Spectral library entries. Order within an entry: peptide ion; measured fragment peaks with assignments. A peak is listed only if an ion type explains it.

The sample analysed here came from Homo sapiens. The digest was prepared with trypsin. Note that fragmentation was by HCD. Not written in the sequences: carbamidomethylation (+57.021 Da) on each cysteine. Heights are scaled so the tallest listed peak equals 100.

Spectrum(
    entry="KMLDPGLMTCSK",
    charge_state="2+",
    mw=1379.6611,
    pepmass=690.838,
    peaks=[(893.417, 100.0, "y8"), (129.102, 75.7, "y1-18"), (488.252, 39.1, "b4"), (1121.525, 18.6, "y10"), (1008.442, 14.4, "y9"), (1252.567, 13.2, "y11"), (495.220, 12.0, "y4"), (626.254, 10.4, "y5"), (394.174, 9.6, "y3"), (373.226, 9.0, "b3"), (147.112, 7.8, "y1"), (234.146, 7.8, "y2"), (682.331, 7.6, "prec-17^2+"), (260.142, 7.1, "b2"), (130.086, 6.0, "y1-17"), (875.402, 5.9, "y8-18"), (796.363, 5.4, "y7"), (104.053, 5.2, "imm M"), (886.444, 4.5, "b8"), (471.224, 4.5, "b4-17"), (755.404, 4.5, "b7"), (470.243, 4.2, "b4-18"), (355.215, 4.1, "b3-18")]
)
Match probability: 0.99